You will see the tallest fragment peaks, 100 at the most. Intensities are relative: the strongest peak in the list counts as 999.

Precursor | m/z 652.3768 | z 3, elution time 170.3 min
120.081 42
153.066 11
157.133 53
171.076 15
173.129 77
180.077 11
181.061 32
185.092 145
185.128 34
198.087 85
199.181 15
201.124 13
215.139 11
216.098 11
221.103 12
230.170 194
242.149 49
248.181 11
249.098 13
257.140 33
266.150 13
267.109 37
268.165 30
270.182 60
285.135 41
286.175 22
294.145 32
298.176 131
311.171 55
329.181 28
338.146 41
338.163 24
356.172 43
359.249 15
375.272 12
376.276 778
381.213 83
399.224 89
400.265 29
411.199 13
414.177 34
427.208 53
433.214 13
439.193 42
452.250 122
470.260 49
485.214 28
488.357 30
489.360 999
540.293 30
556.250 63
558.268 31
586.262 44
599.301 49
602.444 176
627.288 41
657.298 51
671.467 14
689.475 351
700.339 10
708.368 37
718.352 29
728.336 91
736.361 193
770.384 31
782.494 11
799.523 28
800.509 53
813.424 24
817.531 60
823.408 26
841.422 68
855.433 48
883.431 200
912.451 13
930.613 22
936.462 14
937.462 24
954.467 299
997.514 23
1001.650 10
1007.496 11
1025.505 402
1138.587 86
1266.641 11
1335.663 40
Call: (ac)-AALTAEHFAALQSLLK(tmt) (confidence 0.99)
Mods: acetylation on the N-terminus and a TMT 6/10/11-plex tag on K16 | Molecular formula: C87[13C]4H148N21[15N]O25 | Precursor mass error: -0.2 ppm | Source protein: COMM domain-containing protein 9 (COMMD9, Q9P000) | Position in protein: 2-17 | Organism: Homo sapiens | Observed mass: 1954.109 Da | Residues whose order the peaks leave open: A1-A2
Fragment annotation:
120.081	imm. F
157.133	AL-28 internal
173.129	SL-28 internal
185.092	b2
185.128	AL internal
198.087	QS-18 internal
201.124	SL internal
215.139	LT internal
216.098	QS internal
230.170	cleaved tag
242.149	LQ internal
249.098	EH-18 internal
257.140	HF-28 internal
267.109	EH internal
268.165	ALT-18 internal
270.182	a3
285.135	HF internal
286.175	ALT internal
298.176	b3
311.171	LQS-18 internal
329.181	LQS internal
338.146	AEH internal
356.172	HFA internal
359.249	y1-17
376.276	y1
381.213	b4-18
399.224	b4
400.265	y5-18^2+
414.177	EHF internal
427.208	HFAA internal
433.214	b8-18^2+
439.193	TAEH internal
452.250	b5-18
470.260	b5
485.214	AEHF internal
489.360	y2
599.301	b6
602.444	y3
671.467	y4-18
689.475	y4
708.368	a7
718.352	b7-18
736.361	b7
799.523	y5-18
800.509	y5-17
817.531	y5
855.433	a8
883.431	b8
930.613	y6
936.462	b9-18
954.467	b9
997.514	a10
1001.650	y7
1007.496	b10-18
1025.505	b10
1138.587	b11
1266.641	b12
1335.663	b13-18

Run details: Taxonomy: Homo sapiens. Recorded for this sample: material: lung tissue; clinical group: never-smoker lung adenocarcinoma without EGFR or ALK alteration; extract: tryptic peptides, high-pH reversed-phase fraction, global proteome; fraction: 10. Digested with trypsin. The instrument in this experiment was Q Exactive; ions were fragmented by HCD.